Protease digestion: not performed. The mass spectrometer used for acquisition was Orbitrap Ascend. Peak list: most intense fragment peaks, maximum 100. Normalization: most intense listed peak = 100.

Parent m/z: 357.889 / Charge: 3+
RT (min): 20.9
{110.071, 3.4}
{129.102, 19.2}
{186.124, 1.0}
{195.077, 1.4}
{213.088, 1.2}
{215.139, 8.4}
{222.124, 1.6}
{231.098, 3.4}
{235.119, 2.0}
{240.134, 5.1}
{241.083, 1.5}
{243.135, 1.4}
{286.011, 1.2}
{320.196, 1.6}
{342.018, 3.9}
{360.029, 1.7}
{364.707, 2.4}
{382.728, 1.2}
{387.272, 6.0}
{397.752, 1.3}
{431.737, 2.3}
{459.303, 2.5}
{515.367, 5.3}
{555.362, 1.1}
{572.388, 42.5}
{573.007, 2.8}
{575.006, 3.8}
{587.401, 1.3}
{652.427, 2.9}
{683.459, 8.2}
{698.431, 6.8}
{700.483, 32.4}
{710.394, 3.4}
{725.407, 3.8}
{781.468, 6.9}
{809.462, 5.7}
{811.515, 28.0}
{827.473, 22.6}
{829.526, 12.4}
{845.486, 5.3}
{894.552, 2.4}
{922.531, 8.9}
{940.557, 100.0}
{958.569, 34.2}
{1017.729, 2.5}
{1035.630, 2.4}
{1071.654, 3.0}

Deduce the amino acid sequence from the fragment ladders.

The precursor ion (m/z 357.889, charge 3+) has a neutral mass of 1070.645 Da.

y series, reading in from the C-terminus, initial value water plus a proton (19.018):
y? 387.272: +368.254 = a gap that this step does not resolve
y? 515.367: +128.095 = K
y? 572.388: +57.021 = G
y? 700.483: +128.095 = K
y? 829.526: +129.043 = E
y? 958.569: +129.043 = E
What remains between the final y ion and the whole peptide (MH+)? 113.08 = L/I

With a proton (1.007) as the starting point, the b ladder from the N-terminus reads:
b2 243.135: +242.128 = possibly E + L/I, or K + N (order not shown)
b? 940.557: +697.422 = a gap that this step does not resolve
Last b ion to MH+ minus water: 113.08 = L/I

Between the cleavages of b 940.557 and y 387.272, by the precursor mass: 255.17 = possibly R + V (order not shown)

What the steps support is LEEKGK[255.17 Da]L; they leave the rest open. Any L could be I.

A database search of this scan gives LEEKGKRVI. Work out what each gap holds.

255.17: RV, 255.170 by calculation
The whole peptide comes to 1070.645 Da, against 1070.645 measured.

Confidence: very strong, 99%
Identified fragments: 186.124 is internal KG, 215.139 is a(2), 243.135 is b(2), 320.196 is y(8)^3, 387.272 is y(3), 515.367 is y(4), 555.362 is y(5)-NH3, 572.388 is y(5), 683.459 is y(6)-NH3, 700.483 is y(6), 811.515 is y(7)-H2O, 829.526 is y(7), 940.557 is b(8), 958.569 is y(8), 1071.654 is prec